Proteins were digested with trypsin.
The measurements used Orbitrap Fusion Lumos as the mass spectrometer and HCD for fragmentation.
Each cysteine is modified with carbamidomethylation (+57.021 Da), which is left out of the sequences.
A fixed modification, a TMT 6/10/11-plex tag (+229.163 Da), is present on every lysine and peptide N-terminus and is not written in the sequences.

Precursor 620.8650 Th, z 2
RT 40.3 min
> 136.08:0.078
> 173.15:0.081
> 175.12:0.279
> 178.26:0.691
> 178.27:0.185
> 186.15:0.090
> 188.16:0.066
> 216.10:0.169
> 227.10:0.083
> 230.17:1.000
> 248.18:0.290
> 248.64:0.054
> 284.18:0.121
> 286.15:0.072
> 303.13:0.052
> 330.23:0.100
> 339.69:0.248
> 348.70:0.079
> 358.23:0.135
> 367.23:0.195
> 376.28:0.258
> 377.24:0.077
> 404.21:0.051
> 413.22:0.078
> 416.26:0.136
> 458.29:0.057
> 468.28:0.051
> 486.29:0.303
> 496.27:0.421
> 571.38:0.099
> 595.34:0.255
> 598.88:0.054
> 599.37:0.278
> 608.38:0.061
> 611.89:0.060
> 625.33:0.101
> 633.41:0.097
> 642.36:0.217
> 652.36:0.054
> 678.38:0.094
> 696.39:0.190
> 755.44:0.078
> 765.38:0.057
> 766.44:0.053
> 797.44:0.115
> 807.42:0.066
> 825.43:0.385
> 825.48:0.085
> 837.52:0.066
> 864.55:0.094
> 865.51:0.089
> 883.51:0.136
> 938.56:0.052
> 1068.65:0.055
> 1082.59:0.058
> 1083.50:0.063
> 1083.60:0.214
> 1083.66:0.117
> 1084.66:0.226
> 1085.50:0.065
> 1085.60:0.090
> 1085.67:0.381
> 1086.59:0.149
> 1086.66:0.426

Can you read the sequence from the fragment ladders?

The uncharged mass of the precursor at m/z 620.8650 (2+) is 1239.715 Da.

y ladder, starting at 19.018 for water plus a proton, read from the C-terminus:
y1 175.12: +156.10 = R
y3 416.26: +241.14 = a gap (could be L/I + Q, in either order)
y5 642.36: +226.10 = a gap (could be E + P, in either order)
y6 755.44: +113.08 = L/I
y7 883.51: +128.07 = Q
Subtract the last y ion from the whole peptide (MH+): 357.21 = Q with the terminal +229.16

From a start of one proton (1.007), the b ions read from the N-terminal end:
b1 358.23: +357.22 = Q with the terminal +229.16
b2 486.29: +128.06 = Q
b3 599.37: +113.08 = L/I
b? 938.56: +339.19 = unidentified residues
Step from the last b ion to MH+ less water: 284.15 = a gap (could be Q + R, in either order)

From b 938.56, y 416.26 and the neutral mass: 113.09 = L/I
From b 938.56, y 175.12 and the neutral mass: 128.05 = Q

Result: QQL[226.10 Da]LQR, incomplete where a mass is shown. Each L may be isoleucine.

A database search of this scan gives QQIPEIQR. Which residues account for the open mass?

226.10 = PE (calculated 226.095)
The whole peptide comes to 1239.714 Da, against 1239.715 measured.

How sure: 99%
Interpreted peaks:
- 230.17: tag ion
- 486.29: b2
- 175.12: y1
- 599.37: b3
- 642.36: y5
- 416.26: y3
- 883.51: y7
- 358.23: b1
- 625.33: y5-NH3
- 330.23: a1
- 571.38: a3
- 755.44: y6
- 286.15: y2-NH3
- 458.29: a2
- 938.56: b6
- 468.28: b2-H2O